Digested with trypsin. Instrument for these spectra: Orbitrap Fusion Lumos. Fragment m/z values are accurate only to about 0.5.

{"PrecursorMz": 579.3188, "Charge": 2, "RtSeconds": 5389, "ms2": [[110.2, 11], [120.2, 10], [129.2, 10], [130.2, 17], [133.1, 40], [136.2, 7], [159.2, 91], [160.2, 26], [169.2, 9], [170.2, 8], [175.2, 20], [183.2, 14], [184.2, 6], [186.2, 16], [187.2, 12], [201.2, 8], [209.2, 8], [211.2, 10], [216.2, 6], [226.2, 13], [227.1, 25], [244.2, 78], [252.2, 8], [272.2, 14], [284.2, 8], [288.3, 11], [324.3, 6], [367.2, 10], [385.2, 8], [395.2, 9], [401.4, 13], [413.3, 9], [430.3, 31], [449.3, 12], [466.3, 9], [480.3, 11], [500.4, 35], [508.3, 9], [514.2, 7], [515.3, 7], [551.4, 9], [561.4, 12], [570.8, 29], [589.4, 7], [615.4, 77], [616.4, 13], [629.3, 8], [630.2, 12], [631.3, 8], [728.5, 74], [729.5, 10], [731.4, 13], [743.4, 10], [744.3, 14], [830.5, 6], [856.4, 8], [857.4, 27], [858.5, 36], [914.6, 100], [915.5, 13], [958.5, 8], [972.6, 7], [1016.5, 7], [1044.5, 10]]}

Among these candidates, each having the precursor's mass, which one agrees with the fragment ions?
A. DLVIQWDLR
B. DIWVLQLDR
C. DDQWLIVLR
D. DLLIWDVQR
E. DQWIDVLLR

E, which is DQWIDVLLR. b and y ions matched in the spectrum: 4 for A, 3 for B, 3 for C, 1 for D and 9 for E.

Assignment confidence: firm
Ions assigned: 175.2 is y1+ | 288.3 is y2+ | 401.4 is y3+ | 500.4 is y4+ | 615.4 is y5+ | 728.5 is y6+ | 914.6 is y7+ | 244.2 is b2+ | 430.3 is b3+ | 226.2 is b2-H2O+ | 227.1 is b2-NH3+ | 413.3 is b3-NH3+ | 216.2 is a2+ | 515.3 is a4+ | 159.2 is immonium W | 616.4 is y5+ iso1 | 729.5 is y6+ iso1 | 915.5 is y7+ iso1